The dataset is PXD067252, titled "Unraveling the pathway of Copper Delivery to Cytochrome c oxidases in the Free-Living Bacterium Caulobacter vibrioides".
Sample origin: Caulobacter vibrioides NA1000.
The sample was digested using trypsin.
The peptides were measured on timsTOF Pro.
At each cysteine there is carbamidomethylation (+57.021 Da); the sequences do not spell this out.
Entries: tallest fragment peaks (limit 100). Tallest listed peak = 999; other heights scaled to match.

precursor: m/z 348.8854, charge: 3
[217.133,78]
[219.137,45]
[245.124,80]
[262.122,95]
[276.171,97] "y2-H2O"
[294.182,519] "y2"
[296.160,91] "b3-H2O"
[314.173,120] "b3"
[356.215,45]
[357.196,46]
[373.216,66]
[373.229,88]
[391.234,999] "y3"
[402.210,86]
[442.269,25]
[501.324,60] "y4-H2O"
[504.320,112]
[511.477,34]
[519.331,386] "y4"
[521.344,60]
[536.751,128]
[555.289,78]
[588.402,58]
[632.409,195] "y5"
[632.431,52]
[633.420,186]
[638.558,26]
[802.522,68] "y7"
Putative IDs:
* IEAVIKPFK (99%)
Modified residues: none; Calculated mass: 1043.6379 Da; Error: -3.4 ppm; Cleavages seen: 6 of 8; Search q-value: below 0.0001; Protein: Nitrogen regulatory protein P-II (glnB, A0A0H3C8U4); Position in protein: 4-12; Order not fixed by the main ion series: I1-E2, F8-K9